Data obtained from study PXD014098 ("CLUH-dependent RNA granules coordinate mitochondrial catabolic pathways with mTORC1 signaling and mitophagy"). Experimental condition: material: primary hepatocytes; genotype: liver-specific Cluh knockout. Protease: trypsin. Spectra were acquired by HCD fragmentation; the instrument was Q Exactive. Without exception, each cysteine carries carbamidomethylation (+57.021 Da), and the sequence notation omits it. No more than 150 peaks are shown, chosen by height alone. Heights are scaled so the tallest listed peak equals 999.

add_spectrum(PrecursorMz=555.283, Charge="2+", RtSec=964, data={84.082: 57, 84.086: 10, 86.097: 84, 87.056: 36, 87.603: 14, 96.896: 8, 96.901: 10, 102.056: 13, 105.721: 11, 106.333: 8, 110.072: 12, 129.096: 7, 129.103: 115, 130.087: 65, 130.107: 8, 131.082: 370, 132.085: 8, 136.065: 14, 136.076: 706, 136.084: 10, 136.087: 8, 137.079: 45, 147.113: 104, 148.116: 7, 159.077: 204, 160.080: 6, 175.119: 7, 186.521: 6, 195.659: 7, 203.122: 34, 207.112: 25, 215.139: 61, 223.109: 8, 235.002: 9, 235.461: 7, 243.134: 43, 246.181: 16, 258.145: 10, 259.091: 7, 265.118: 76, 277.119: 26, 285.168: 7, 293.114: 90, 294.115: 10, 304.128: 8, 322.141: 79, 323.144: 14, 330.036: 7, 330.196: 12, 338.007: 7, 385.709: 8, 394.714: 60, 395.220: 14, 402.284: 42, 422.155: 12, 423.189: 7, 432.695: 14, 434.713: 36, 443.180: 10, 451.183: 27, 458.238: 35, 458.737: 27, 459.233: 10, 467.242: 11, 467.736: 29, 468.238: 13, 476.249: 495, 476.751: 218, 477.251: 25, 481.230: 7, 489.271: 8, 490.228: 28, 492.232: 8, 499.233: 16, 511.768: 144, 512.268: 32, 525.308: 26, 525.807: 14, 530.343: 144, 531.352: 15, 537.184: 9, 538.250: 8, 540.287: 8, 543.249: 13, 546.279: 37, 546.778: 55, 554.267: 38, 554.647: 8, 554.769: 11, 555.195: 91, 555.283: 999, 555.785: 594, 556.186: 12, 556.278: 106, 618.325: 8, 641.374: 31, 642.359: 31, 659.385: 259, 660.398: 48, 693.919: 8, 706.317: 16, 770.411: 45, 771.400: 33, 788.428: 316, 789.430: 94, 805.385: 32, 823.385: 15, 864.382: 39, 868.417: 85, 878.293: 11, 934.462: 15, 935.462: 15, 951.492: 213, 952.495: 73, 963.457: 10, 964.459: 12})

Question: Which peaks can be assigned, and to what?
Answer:
- 147.113: y1
- 246.181: y2
- 402.284: y3
- 530.343: y4
- 659.385: y5
- 330.196: y5++
- 788.428: y6
- 394.714: y6++
- 951.492: y7
- 476.249: y7++
- 511.768: y8++
- 159.077: b2
- 322.141: b3
- 451.183: b4
- 864.382: b7
- 432.695: b7++
- 963.457: b8
- 129.103: y1-H2O
- 130.087: y1-NH3
- 641.374: y5-H2O
- 642.359: y5-NH3
- 770.411: y6-H2O
- 771.400: y6-NH3
- 385.709: y6-H2O++
- 934.462: y7-NH3
- 467.242: y7-H2O++
- 467.736: y7-NH3++
- 304.128: b3-H2O
- 131.082: a2
- 423.189: a4
- 935.462: a8
- 546.279: precursor-H2O++
- 555.283: precursor++
- 259.091: EE internal
- 265.118: YE-CO internal
- 285.168: QR internal
- 293.114: YE internal
- 422.155: YEE internal
- 84.082: Imm-K-NH3
- 102.056: Imm-E
- 136.076: Imm-Y
- 130.107: y1-H2O M+1
- 132.085: a2 M+1
- 137.079: Imm-Y M+1
- 148.116: y1 M+1
- 160.080: b2 M+1
- 294.115: YE internal M+1
- 323.144: b3 M+1
- 395.220: y6++ M+1
- 468.238: y7-NH3++ M+1
- 476.751: y7++ M+1
- 477.251: y7++ M+2
- 512.268: y8++ M+1
- 555.785: precursor++ M+1
- 789.430: y6 M+1
- 952.495: y7 M+1
- 964.459: b8 M+1

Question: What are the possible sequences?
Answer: SAYEEQRVK [near certain]

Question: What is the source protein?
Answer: Eukaryotic translation initiation factor 3 subunit A (Eif3a, P23116), residues 712 to 720.

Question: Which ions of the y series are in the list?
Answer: y1, y2, y3, y4, y5, y6, y7 and y8.

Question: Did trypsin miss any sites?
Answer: The chain stayed uncut after R7, which makes 1.

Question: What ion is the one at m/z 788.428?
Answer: Assignment for m/z 788.428: y6, i.e. the last 6 residues (EEQRVK), charge 1+.